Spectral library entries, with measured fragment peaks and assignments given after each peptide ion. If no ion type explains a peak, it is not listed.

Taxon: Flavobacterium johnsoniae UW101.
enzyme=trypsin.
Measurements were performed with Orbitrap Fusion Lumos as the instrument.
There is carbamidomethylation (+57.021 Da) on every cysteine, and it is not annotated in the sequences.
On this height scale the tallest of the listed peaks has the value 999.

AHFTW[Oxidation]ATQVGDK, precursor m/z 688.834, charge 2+
129.102 ... 84 [y1-H2O]
130.086 ... 32 [y1-NH3]
147.113 ... 101 [y1]
181.108 ... 200 [a2]
209.103 ... 999 [b2]
230.114 ... 35 [int. TQ]
262.139 ... 66 [y2]
285.134 ... 75 [int. HF]
319.161 ... 169 [y3]
338.161 ... 62 [b3-H2O]
356.172 ... 332 [b3]
375.167 ... 33 [int. TW[Oxidation]A]
418.229 ... 145 [y4]
439.207 ... 24 [b4-H2O]
457.218 ... 50 [b4]
529.261 ... 37 [y5-NH3]
546.288 ... 69 [y5]
641.286 ... 30 [b5-H2O]
644.309 ... 43 [y11-H2O^2]
647.335 ... 128 [y6]
653.315 ... 92 [y11^2]
659.295 ... 42 [b5]
718.373 ... 217 [y7]
730.328 ... 67 [b6]
920.446 ... 138 [y8]
941.422 ... 24 [b8-H2O]
959.432 ... 25 [b8]
960.431 ... 25 [b8+i]
1004.470 ... 26 [y9-NH3]
1021.493 ... 395 [y9]
1150.548 ... 67 [y10-H2O]
1168.560 ... 601 [y10]
1230.544 ... 30 [b11]
P(correct): 0.90

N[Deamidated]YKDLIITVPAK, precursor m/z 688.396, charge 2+
129.102 ... 635 [y1-H2O]
130.086 ... 66 [y1-NH3]
136.076 ... 135 [immonium Y]
147.113 ... 187 [y1]
169.097 ... 80 [int. PA]
197.128 ... 62 [int. VP]
218.149 ... 64 [y2]
244.129 ... 101 [int. KD]
251.104 ... 62 [a2]
315.203 ... 999 [y3]
414.272 ... 88 [y4]
515.319 ... 60 [y5]
522.219 ... 113 [b4]
549.350 ... 124 [y10^2]
628.404 ... 159 [y6]
635.302 ... 88 [b5]
741.487 ... 121 [y7]
748.389 ... 95 [b6]
969.597 ... 281 [y9]
1061.589 ... 69 [b9]
P(correct): 0.98

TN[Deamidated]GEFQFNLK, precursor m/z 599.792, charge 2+
120.080 ... 225 [immonium F]
129.102 ... 208 [y1-H2O]
130.086 ... 122 [y1-NH3]
145.060 ... 75 [int. N[Deamidated]G-CO]
147.112 ... 264 [y1]
173.055 ... 127 [int. N[Deamidated]G]
187.071 ... 67 [int. GE]
199.071 ... 141 [b2-H2O]
217.081 ... 257 [b2]
256.092 ... 170 [b3-H2O]
260.196 ... 198 [y2]
262.118 ... 101 [int. FN]
274.103 ... 175 [b3]
276.134 ... 205 [int. FQ]
284.087 ... 61 [int. N[Deamidated]GE-H2O]
302.098 ... 248 [int. N[Deamidated]GE]
357.213 ... 118 [y3-NH3]
374.240 ... 292 [y3]
375.151 ... 68 [a4]
375.202 ... 60 [int. FNL]
385.135 ... 160 [b4-H2O]
390.177 ... 77 [int. QFN]
403.146 ... 119 [b4]
449.167 ... 71 [int. N[Deamidated]GEF]
503.260 ... 54 [int. QFNL]
504.282 ... 94 [y4-NH3]
521.308 ... 662 [y4]
532.205 ... 84 [b5-H2O]
632.341 ... 251 [y5-NH3]
649.367 ... 385 [y5]
660.262 ... 55 [b6-H2O]
779.402 ... 63 [y6-NH3]
796.435 ... 999 [y6]
807.332 ... 49 [b7-H2O]
907.465 ... 47 [y7-H2O]
925.479 ... 262 [y7]
982.499 ... 497 [y8]
1079.511 ... 72 [y9-H2O]
1080.507 ... 112 [y9-NH3]
1097.526 ... 449 [y9]
P(correct): 0.99